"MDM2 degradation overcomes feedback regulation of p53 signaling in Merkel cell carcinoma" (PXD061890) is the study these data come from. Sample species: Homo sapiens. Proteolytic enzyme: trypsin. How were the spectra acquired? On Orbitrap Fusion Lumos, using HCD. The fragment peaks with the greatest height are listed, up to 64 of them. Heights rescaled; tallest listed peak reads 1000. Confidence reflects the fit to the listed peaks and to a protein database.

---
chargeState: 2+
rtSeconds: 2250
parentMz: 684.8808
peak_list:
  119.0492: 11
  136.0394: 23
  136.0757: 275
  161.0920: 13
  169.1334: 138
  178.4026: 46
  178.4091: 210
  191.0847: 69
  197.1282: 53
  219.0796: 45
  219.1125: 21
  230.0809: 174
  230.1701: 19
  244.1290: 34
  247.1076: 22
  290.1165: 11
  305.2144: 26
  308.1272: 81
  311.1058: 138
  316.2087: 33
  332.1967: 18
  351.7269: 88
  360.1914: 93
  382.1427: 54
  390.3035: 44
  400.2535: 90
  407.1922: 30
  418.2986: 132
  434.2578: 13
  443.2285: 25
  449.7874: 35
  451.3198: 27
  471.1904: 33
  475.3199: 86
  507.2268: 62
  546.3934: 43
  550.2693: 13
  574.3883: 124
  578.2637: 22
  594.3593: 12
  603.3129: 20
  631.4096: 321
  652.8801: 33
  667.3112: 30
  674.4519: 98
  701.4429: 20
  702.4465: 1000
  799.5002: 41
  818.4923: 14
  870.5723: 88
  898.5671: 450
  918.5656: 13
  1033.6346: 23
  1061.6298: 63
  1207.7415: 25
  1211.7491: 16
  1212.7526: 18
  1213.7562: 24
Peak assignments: 702.4465 [b(5)], 898.5671 [b(7)], 631.4096 [b(4)], 136.0757 [imm(Y)], 311.1058 [int(YM[Oxidation])], 169.1334 [int(PV-CO)], 418.2986 [b(1)], 574.3883 [b(3)], 674.4519 [a(5)], 360.1914 [int(PVY)], 870.5723 [a(7)], 475.3199 [b(2)], 308.1272 [y(3)], 191.0847 [int(M[Oxidation]A-CO)], 1061.6298 [b(8)], 507.2268 [int(PVYM[Oxidation])], 382.1427 [int(YM[Oxidation]A)], 197.1282 [int(PV)], 219.0796 [int(M[Oxidation]A)], 390.3035 [a(1)], 546.3934 [a(3)], 799.5002 [b(6)], 244.1290 [y(3)-CH4SO], 652.8801 [prec-CH4SO 2+], 471.1904 [y(4)], 407.1922 [y(4)-CH4SO], 667.3112 [y(6)], 305.2144 [cleaved tag], 1033.6346 [a(8)], 578.2637 [int(PVYM[Oxidation]A)], 603.3129 [y(6)-CH4SO], 161.0920 [y(2)], 290.1165 [y(3)-H2O]
What it could be:
1) [TMTpro]-IGVGAPVYM[Oxidation]AA: 0.99
Mods: a TMTpro tag on the N-terminus and oxidation on M9; Elemental formula: C56[13C]7H102N12[15N]2O17S; Calculated mass: 1367.7444 Da; Mass error: +2.0 ppm; Backbone bonds with an ion: 9 of 10; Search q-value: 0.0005; Protein match: Core histone macro-H2A.1 (MACROH2A1, O75367); Position in protein: 41-51; Species: Homo sapiens